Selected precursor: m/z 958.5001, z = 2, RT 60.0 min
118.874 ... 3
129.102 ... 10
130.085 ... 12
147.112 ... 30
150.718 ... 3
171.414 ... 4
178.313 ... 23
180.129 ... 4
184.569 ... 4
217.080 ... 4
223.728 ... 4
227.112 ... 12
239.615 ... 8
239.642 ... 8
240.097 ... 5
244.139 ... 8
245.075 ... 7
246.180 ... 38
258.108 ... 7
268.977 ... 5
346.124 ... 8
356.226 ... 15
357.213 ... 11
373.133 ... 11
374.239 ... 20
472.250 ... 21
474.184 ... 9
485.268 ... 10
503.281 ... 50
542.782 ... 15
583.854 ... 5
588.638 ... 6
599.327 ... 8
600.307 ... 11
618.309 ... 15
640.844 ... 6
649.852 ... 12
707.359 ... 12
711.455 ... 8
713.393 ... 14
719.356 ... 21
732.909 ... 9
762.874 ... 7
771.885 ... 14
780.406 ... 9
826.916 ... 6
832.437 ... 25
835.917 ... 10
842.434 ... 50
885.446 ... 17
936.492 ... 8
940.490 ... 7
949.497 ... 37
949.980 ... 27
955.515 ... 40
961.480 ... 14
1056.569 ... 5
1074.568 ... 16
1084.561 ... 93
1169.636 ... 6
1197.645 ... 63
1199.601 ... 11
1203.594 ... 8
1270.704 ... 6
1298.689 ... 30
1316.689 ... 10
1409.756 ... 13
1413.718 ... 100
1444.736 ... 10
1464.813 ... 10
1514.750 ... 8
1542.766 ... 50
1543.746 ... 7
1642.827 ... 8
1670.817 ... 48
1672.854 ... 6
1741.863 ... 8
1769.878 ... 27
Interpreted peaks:
m/z 147.112: y1 +K
m/z 246.180: y2 +V
m/z 374.239: y3 +Q
m/z 503.281: y4 +E
m/z 618.309: y5 +D
m/z 719.356: y6 +T
m/z 832.437: y7 +L
m/z 961.480: y8 +E
m/z 1074.568: y9 +L
m/z 1203.594: y10 +E
m/z 1316.689: y11 +L
m/z 1444.736: y12 +Q
m/z 1672.854: y14 +VE
m/z 244.139: b2 +SR
m/z 472.250: b4 +VE
m/z 600.307: b5 +Q
m/z 713.393: b6 +L
m/z 842.434: b7 +E
m/z 955.515: b8 +L
m/z 1084.561: b9 +E
m/z 542.782: b9(2+)
m/z 1197.645: b10 +L
m/z 599.327: b10(2+)
m/z 1298.689: b11 +T
m/z 649.852: b11(2+)
m/z 1413.718: b12 +D
m/z 707.359: b12(2+)
m/z 1542.766: b13 +E
m/z 771.885: b13(2+)
m/z 1670.817: b14 +Q
m/z 835.917: b14(2+)
m/z 1769.878: b15 +V
m/z 885.446: b15(2+)
m/z 129.102: y1-H2O
m/z 130.085: y1-NH3
m/z 356.226: y3-H2O
m/z 357.213: y3-NH3
m/z 485.268: y4-H2O
m/z 1056.569: y9-H2O
m/z 227.112: b2-NH3
m/z 640.844: b11-H2O(2+)
m/z 762.874: b13-H2O(2+)
m/z 826.916: b14-H2O(2+)
m/z 1642.827: a14
m/z 949.497: parent-H2O(2+)
m/z 949.980: parent-NH3(2+)
m/z 217.080: int TD
m/z 240.097: int EQ-H2O
m/z 245.075: int DE
m/z 258.108: int EQ
m/z 346.124: int TDE
m/z 373.133: int DEQ
m/z 474.184: int TDEQ
Best candidate: SRVEQLELELTDEQVK (prob. 0.99)
Elemental formula: C81H138N22O31; Calculated mass: 1914.9898 Da; Mass error: -2.2 ppm; Explained intensity: 86%; Cleavages seen: 13 of 15; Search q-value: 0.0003; Measured neutral mass: 1914.986 Da; Order taken from the database: S1-R2, V3-E4

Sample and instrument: Species listed for the study: Yarrowia lipolytica and Rhodotorula toruloides. Sample details: strain: IFO0880; material: cells; method: label-free data-dependent acquisition, Orbitrap Fusion Lumos. Digestion of the proteins employed trypsin. Dissociation method: HCD.